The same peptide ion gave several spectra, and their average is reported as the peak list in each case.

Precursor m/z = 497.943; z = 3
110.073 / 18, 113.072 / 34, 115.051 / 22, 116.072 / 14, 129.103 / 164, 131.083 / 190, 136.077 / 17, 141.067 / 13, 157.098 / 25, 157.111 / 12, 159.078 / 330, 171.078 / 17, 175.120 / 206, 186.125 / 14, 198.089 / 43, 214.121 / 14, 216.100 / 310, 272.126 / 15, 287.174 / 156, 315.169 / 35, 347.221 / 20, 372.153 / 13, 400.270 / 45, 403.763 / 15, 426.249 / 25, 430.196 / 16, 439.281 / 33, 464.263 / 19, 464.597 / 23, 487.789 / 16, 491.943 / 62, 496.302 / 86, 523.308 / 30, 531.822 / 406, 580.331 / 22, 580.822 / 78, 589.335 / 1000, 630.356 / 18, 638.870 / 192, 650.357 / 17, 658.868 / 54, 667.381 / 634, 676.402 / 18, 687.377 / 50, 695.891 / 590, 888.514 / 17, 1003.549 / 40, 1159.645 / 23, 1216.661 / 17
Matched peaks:
mz,ion
175.120,y1
400.270,y3
347.221,y5^2+
403.763,y6^2+
439.281,y7^2+
496.302,y8^2+
531.822,y9^2+
589.335,y10^2+
638.870,y11^2+
426.249,y11^3+
667.381,y12^2+
695.891,y13^2+
464.263,y13^3+
159.078,b2
216.100,b3
315.169,b4
430.196,b5
157.111,y1-18
676.402,y5-17
487.789,y8-17^2+
523.308,y9-17^2+
1159.645,y10-18
580.331,y10-18^2+
580.822,y10-17^2+
630.356,y11-17^2+
658.868,y12-17^2+
687.377,y13-17^2+
141.067,b2-18
198.089,b3-18
650.357,b13-18^2+
131.083,a2
287.174,a4
491.943,precursor-18^3+
115.051,internal GG
129.103,internal GV-28
157.098,internal GV
214.121,internal GGV
272.126,internal GVD
372.153,internal DANA
110.073,imm H
464.597,y13^3+ iso1
Best candidate: TGGVDANALHRPKR
Confidence: very high
Chemical formula: C62H106N24O19
Theoretical neutral mass: 1490.8066 Da
Matched intensity: 97%
Backbone bonds with an ion: 11 of 13
Taxon: Escherichia coli

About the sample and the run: The sample comes from Escherichia coli. The peptide ions were fragmented by HCD.